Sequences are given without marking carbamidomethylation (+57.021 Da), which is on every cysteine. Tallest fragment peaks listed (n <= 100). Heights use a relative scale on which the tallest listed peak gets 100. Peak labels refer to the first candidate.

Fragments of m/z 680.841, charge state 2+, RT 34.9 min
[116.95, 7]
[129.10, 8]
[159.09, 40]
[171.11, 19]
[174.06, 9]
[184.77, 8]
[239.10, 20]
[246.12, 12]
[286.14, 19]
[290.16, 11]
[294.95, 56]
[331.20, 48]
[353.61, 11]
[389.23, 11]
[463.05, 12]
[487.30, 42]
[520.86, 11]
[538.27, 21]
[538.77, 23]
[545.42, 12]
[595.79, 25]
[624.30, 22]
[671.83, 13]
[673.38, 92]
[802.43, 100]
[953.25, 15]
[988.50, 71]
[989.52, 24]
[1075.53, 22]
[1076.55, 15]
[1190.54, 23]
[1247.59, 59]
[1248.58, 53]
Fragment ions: 331.20 is y3, 487.30 is y4, 673.38 is y5, 802.43 is y6, 988.50 is y7, 1075.53 is y8, 538.27 is y8++, 595.79 is y9++, 1247.59 is y10, 624.30 is y10++, 171.11 is b2, 286.14 is b3, 129.10 is y1-H2O, 671.83 is p-H2O++, 159.09 is Imm-W, 538.77 is y8++ 13C
Rank 1: IGDSWEWRPSK
Confidence in the match: 99%
Modified residues: none | Formula: C62H89N17O18 | Calculated mass: 1359.6571 Da | Species: Homo sapiens | Stretches of unproven order: P9-K11

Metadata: In terms of species, the sample is from Homo sapiens. Note that fragmentation was by HCD.